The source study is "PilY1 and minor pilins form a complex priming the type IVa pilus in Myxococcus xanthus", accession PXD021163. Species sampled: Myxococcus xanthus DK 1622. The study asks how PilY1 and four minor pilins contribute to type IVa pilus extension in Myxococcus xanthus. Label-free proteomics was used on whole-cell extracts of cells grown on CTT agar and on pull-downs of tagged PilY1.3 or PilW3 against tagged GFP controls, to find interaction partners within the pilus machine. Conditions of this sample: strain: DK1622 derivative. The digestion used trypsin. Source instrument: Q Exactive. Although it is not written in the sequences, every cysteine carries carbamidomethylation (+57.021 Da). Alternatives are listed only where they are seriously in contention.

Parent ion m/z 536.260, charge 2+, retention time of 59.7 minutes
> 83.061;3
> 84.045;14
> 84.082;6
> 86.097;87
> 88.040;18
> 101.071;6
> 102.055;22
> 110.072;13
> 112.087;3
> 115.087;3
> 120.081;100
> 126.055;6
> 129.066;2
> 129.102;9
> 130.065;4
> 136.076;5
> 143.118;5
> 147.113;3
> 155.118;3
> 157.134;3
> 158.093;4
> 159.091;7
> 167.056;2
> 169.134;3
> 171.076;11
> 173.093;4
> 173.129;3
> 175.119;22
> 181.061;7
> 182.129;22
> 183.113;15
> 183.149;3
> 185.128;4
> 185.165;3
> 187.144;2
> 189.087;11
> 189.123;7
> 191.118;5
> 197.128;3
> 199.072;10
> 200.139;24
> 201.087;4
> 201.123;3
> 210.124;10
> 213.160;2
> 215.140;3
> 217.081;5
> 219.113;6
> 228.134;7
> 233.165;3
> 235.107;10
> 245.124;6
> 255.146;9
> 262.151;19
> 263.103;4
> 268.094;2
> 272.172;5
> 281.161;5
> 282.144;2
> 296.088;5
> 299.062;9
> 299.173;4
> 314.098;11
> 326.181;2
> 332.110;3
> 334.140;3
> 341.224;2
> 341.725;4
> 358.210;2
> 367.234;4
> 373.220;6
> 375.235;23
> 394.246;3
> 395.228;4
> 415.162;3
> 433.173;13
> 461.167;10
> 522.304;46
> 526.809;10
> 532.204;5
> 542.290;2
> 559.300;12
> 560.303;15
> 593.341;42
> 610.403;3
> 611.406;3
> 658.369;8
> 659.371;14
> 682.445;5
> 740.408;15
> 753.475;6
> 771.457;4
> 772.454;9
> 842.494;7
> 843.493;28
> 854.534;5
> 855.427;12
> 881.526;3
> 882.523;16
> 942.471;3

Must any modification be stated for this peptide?
No, there is none to report.

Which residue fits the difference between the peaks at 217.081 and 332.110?
The separation is 115.029, consistent with aspartate (D) at residue mass 115.027.

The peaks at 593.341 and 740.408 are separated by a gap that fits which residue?
Taking the difference yields 147.067, in agreement with phenylalanine (F), residue mass 147.068.

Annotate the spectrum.
y1 +R = 175.119, y2 +S = 262.151, y3 +L = 375.235, y4 +F = 522.304, y5 +A = 593.341, y6 +F = 740.408, y8 +SD = 942.471, b2 +ES = 217.081, b3 +D = 332.110, y1-NH3 = 158.093, y2-NH3 = 245.124, y3-NH3 = 358.210, b2-H2O = 199.072, b3-H2O = 314.098, b4-H2O = 461.167, b5-H2O = 532.204, a1 = 102.055, a2 = 189.087, int(LS-CO) = 173.129, int(LS-H2O) = 183.113, int(FA-CO) = 191.118, int(LS) = 201.123, int(FA) = 219.113, int(DF-CO) = 235.107, int(DF) = 263.103, int(DFA) = 334.140, imm E-H2O = 84.045, imm L/I = 86.097, imm D = 88.040, imm R-NH3 = 112.087, imm F = 120.081

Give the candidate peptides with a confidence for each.
- ESDFAFLSR, 99%
Further peaks fit a co-eluting peptide: QVALVWTPR, 2+, precursor 535.31. Ions: b2 = 228.134, y2 = 272.172, b3 = 299.173, y3 = 373.220, y4 = 559.300, y5 = 658.369, y6 = 771.457, y7 = 842.494